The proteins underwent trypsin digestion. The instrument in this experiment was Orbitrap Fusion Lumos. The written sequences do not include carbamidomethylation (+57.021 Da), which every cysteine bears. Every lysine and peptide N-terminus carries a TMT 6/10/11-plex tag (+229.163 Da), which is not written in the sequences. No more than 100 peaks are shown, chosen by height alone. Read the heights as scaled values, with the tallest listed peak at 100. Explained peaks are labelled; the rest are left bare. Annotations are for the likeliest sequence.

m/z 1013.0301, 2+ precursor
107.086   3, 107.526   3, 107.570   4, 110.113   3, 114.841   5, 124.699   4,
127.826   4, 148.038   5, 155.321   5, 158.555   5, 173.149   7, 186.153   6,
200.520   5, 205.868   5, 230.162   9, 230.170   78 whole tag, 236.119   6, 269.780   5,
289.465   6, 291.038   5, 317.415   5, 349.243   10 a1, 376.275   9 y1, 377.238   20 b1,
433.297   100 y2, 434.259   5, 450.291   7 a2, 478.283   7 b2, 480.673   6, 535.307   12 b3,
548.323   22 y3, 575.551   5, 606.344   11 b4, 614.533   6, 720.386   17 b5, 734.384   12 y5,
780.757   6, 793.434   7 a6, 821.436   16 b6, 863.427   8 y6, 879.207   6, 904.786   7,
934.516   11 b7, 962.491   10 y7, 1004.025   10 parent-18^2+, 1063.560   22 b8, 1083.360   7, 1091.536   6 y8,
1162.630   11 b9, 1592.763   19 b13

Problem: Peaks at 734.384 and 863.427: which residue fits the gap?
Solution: That is a gap of 129.043, so it matches glutamate (E) (residue mass 129.043).

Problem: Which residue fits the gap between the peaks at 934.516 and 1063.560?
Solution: The residue matching the gap of 129.044 is glutamate (E), residue mass 129.043.

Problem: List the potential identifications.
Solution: FTGANTLEVEGEN(deam)GK
Est. probability: 99%

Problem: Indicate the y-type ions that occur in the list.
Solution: y1, y2, y3, y5, y6, y7 and y8.

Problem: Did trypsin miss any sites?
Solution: No missed sites.

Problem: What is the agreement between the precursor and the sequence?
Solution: Theory gives m/z 1013.0307; the error is then -0.6 ppm.